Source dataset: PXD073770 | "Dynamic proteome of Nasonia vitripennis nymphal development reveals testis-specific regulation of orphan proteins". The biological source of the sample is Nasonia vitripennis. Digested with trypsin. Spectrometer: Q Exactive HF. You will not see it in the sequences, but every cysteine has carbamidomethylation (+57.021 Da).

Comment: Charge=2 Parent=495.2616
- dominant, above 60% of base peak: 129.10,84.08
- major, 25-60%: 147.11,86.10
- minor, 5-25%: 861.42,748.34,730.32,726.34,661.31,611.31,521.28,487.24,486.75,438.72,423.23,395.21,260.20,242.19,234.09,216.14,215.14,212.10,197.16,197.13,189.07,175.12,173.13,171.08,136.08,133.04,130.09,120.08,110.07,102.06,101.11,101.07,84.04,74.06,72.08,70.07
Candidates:
1. KLDEDEIK 99%
Mods: none | Molecular formula: C42H72N10O17 | Mass error: +1.0 ppm | Explained intensity: 62% | Bond coverage: 4 of 7 | Taxon: Nasonia vitripennis | Neutral mass: 988.509 Da
Labelled peaks: 147.11 -> y1+ +K | 260.20 -> y2+ +I | 748.34 -> y6+ | 861.42 -> y7+ +L | 242.19 -> b2+ +KL | 730.32 -> b6+ | 129.10 -> y1-H2O+ | 130.09 -> y1-NH3+ | 487.24 -> y4-NH3+ | 101.11 -> a1+ | 486.75 -> parent-NH3++ | 84.04 -> Imm-E-H2O | 84.08 -> Imm-K-NH3 | 86.10 -> Imm-L/I | 102.06 -> Imm-E